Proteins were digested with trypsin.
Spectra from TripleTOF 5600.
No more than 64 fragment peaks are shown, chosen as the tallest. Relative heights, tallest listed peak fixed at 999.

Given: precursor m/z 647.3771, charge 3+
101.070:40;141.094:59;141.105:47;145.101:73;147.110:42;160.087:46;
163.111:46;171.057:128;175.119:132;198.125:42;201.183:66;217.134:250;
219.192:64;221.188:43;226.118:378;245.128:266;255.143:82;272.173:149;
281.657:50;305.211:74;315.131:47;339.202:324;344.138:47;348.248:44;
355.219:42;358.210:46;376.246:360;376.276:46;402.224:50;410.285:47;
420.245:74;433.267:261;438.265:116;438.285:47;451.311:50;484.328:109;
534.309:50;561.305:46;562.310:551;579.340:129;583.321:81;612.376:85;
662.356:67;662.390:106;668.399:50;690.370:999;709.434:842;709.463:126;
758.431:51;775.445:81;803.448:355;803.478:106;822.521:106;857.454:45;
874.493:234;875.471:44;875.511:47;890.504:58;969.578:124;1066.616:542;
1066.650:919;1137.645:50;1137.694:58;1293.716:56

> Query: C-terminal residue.
That is arginine (R).

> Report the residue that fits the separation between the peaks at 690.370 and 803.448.
The gap amounts to 113.078; the matching residue is leucine or isoleucine (L/I) at residue mass 113.084.

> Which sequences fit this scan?
[iTRAQ8plex]-AGEQLAPFLPQLVPR 99%

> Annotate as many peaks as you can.
b4 690.370, y9 1066.650, y6 709.434, b3 562.310, int PQ 226.118, b1 376.246, b5 803.448, int LPQ 339.202, int PF 245.128, b2 433.267, int PF-CO 217.134, b6 874.493, y2 272.173, y1 175.119, y8 969.578, y4 484.328, y7 822.521, y5 612.376, y2-NH3 255.143, int PFLPQ 583.321, intact tag 305.211, y10 1137.694, a3 534.309, int GEQ 315.131, int PFL 358.210, b6-NH3 857.454, a1 348.248, int PQ-CO 198.125, y6^2+ 355.219, imm Q 101.070

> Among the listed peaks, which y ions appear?
y1, y2, y4, y5, y6, y7, y8, y9 and y10.

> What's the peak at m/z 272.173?
m/z: 272.173 | Ion: y2 | Description: the last 2 residues (PR), charge 1+

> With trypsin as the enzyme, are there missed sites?
Count: 0.

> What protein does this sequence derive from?
Proteasome adapter and scaffold protein ECM29 (Ecpas, Q6PDI5), residues 1107 to 1121.